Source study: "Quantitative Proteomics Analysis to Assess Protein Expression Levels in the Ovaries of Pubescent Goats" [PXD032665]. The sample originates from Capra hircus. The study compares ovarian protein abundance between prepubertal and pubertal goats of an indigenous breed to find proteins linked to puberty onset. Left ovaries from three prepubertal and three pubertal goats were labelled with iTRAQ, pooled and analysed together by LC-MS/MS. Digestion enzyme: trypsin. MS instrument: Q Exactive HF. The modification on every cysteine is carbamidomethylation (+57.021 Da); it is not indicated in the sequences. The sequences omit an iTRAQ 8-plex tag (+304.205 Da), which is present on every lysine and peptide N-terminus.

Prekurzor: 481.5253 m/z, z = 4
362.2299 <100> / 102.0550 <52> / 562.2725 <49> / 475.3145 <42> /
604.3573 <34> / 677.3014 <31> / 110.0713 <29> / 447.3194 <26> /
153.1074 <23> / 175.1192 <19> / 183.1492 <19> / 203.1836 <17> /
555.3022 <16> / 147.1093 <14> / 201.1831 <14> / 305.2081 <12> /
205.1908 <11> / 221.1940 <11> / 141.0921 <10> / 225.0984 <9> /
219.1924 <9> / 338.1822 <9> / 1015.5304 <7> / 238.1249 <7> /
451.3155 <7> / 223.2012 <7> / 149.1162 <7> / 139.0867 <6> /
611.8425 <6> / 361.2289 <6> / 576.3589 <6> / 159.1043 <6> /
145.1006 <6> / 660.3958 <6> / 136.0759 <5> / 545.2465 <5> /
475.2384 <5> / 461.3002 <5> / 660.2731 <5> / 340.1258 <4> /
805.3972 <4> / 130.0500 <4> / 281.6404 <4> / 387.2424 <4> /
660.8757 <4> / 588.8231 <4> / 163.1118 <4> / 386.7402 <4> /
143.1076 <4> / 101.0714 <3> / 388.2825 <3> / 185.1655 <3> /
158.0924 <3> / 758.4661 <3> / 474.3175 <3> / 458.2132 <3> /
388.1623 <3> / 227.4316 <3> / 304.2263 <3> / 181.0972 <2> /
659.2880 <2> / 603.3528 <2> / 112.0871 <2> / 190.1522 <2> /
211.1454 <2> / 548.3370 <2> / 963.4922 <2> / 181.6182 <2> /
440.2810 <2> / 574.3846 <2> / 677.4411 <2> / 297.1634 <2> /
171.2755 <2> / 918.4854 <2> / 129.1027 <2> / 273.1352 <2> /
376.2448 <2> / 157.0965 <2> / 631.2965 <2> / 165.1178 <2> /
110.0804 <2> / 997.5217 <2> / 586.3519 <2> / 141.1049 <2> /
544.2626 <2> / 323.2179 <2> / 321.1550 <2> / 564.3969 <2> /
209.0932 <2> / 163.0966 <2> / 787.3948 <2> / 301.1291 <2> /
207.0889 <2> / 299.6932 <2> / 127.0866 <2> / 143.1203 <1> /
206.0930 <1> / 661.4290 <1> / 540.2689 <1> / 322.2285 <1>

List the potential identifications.
GLEPLKN[+0.9840]SHYR
Reliability: 99%

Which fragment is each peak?
102.0550 = imm E, 110.0713 = imm H, 112.0871 = imm R-NH3, 136.0759 = imm Y, 158.0924 = y1-NH3, 175.1192 = y1, 183.1492 = internal PL-CO, 207.0889 = internal SH-H2O, 211.1454 = internal PL, 225.0984 = internal SH, 238.1249 = y3^2, 273.1352 = internal HY-CO, 281.6404 = y4^2, 301.1291 = internal HY, 321.1550 = y2-NH3, 338.1822 = y2, 340.1258 = internal N[+0.9840]SH, 362.2299 = b1, 388.1623 = internal SHY, 447.3194 = a2, 458.2132 = y3-NH3, 475.2384 = y3, 475.3145 = b2, 544.2626 = y4-H2O, 545.2465 = y4-NH3, 548.3370 = internal KN[+0.9840], 555.3022 = y6^2, 562.2725 = y4, 576.3589 = a3, 586.3519 = b3-H2O, 604.3573 = b3, 611.8425 = y7^2, 659.2880 = y5-H2O, 660.2731 = y5-NH3, 677.3014 = y5, 758.4661 = internal PLKN[+0.9840]

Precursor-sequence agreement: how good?
Taking 481.5282 as the calculated m/z, the error equals -5.9 ppm.

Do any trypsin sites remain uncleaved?
Total missed: 1 (after K6).

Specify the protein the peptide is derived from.
Glutamate--cysteine ligase (A0A8C2Y3B5), residues 315 to 325; it is shared, with other genes numbering 2.